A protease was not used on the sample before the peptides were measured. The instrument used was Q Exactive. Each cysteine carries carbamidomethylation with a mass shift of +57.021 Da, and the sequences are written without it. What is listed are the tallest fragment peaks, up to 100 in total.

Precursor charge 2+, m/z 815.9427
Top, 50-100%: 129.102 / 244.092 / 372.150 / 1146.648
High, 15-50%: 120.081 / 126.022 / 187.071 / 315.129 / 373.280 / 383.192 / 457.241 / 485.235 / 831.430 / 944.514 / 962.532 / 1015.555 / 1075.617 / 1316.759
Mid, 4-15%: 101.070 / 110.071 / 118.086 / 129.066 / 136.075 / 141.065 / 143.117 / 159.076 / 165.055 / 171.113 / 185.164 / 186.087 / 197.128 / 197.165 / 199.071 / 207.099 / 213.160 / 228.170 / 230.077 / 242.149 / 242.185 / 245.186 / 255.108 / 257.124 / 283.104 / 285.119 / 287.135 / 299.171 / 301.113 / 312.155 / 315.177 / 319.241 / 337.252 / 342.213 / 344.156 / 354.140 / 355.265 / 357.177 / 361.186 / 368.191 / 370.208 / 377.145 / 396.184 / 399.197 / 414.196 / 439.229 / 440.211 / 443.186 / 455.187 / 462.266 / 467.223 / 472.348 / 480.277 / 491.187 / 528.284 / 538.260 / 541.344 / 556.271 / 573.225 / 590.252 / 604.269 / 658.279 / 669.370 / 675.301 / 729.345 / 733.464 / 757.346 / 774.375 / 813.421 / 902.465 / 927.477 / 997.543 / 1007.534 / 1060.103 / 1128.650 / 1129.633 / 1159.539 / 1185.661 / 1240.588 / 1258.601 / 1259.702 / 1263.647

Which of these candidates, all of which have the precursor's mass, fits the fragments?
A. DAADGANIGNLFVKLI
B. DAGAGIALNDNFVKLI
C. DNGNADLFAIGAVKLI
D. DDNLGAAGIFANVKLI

Pick B, DAGAGIALNDNFVKLI. b and y ions that find a matching peak: 6 for A, 16 for B, 6 for C and 5 for D.

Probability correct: 99%
Fragment ions: internal AG-CO (101.070) | imm F (120.081) | internal AG (129.066) | internal GI-CO (143.117) | a2 (159.076) | internal GI (171.113) | internal GAG (186.087) | b2 (187.071) | internal VK (228.170) | internal ND (230.077) | internal AGI (242.149) | internal KL (242.185) | b3 (244.092) | y2 (245.186) | internal AGAG (257.124) | a4 (287.135) | internal ALN (299.171) | b4 (315.129) | a5 (344.156) | b5-H2O (354.140) | internal NFV (361.186) | b5 (372.150) | y3 (373.280) | internal DNF (377.145) | internal ALND (414.196) | a6 (457.241) | b6-H2O (467.223) | y4 (472.348) | b6 (485.235) | internal NDNF (491.187) | b7-H2O (538.260) | b7 (556.271) | y6 (733.464) | y8-H2O (944.514) | y8 (962.532) | y9 (1075.617) | y10-NH3 (1129.633) | y10 (1146.648) | b12 (1159.539) | b13-H2O (1240.588) | b13 (1258.601) | y12 (1316.759)